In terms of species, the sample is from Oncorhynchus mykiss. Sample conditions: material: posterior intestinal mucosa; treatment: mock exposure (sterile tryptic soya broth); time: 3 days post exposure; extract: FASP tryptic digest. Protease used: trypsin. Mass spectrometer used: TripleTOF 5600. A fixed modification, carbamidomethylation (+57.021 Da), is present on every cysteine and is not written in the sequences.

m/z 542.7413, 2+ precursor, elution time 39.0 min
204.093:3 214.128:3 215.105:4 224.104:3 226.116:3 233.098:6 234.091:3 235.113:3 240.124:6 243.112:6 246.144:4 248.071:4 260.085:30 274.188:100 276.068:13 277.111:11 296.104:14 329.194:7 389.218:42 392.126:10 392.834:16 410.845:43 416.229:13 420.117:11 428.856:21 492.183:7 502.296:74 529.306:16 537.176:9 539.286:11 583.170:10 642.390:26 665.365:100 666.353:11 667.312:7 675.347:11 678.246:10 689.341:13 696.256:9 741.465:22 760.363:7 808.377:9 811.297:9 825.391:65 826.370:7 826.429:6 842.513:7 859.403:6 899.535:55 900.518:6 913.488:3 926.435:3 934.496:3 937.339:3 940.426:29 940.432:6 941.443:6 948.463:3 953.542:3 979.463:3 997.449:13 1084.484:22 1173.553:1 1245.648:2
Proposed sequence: SGDCYLDVR
Assignment confidence: high, 99%
Mods: only the fixed ones
Elemental formula: C44H69N13O17S
Calculated mass: 1083.4655 Da
Mass error: +2.3 ppm
Neutral mass: 1083.468 Da
Order not fixed by the main ion series: V8-R9
Identified fragments:
215.105	DV internal
260.085	b3
274.188	y2
389.218	y3
392.126	a4
420.117	b4
502.296	y4
665.365	y5
678.246	b6-H2O
696.256	b6
808.377	y6-NH3
811.297	b7
825.391	y6
940.426	y7
997.449	y8